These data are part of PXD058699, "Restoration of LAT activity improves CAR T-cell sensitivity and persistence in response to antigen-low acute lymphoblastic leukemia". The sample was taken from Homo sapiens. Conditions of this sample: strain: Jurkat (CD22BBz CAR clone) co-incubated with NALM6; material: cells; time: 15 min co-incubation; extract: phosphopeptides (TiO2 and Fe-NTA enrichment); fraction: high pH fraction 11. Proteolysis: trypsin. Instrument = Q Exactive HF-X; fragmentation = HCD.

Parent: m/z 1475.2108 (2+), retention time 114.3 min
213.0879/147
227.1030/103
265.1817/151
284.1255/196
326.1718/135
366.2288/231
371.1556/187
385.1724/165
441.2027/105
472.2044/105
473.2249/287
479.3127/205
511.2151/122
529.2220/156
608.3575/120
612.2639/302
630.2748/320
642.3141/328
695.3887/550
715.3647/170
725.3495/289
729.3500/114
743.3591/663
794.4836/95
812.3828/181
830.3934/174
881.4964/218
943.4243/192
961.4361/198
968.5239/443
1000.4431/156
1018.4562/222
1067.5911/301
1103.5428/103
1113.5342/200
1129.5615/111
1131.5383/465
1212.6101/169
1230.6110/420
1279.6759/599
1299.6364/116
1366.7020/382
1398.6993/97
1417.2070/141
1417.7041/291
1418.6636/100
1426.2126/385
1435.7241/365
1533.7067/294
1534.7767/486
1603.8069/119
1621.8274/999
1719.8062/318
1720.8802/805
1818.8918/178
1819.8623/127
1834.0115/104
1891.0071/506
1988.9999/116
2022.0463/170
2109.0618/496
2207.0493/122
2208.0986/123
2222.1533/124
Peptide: TPGESSAISMGIVSVS(+79.97)SPDVSSVSELTNK(+4.03) (60%); alternatively TPGESSAISMGIVSVSS(+79.97)PDVSSVSELTNK(+4.03) (35%)
Protein: E3 ubiquitin-protein ligase HECTD1 (HECTD1, Q9ULT8); Organism: Homo sapiens; Neutral mass: 2948.407 Da
Explained peaks for the first candidate:
ion	m/z
internal PD	213.09
y2+	265.18
internal PGE	284.13
y3+	366.23
internal PGES	371.16
b4+	385.17
b5+	472.20
y4+	479.31
y5+	608.36
b7-H2O+	612.26
b7+	630.27
y6+	695.39
a8+	715.36
b8-H2O+	725.35
b8+	743.36
b9-H2O+	812.38
b9+	830.39
y8+	881.50
b10-H2O+	943.42
b10+	961.44
y9+	968.52
b11-H2O+	1000.44
b11+	1018.46
y10+	1067.59
a12+	1103.54
b12-H2O+	1113.53
b12+	1131.54
b13-H2O+	1212.61
b13+	1230.61
y12+	1279.68
b14-H2O+	1299.64
y13+	1366.70
b15-H2O+	1398.70
prec-H3PO4++	1426.21
y14-H3PO4+	1435.72
y14+	1533.71
y16-H3PO4+	1621.83
y16+	1719.81
y17-H3PO4+	1720.88
y17+	1818.89
y19-H3PO4+	1891.01
y19+	1989.00
y20-H3PO4+	2022.05
y21-H3PO4+	2109.06
y21+	2207.05
y22-H3PO4+	2222.15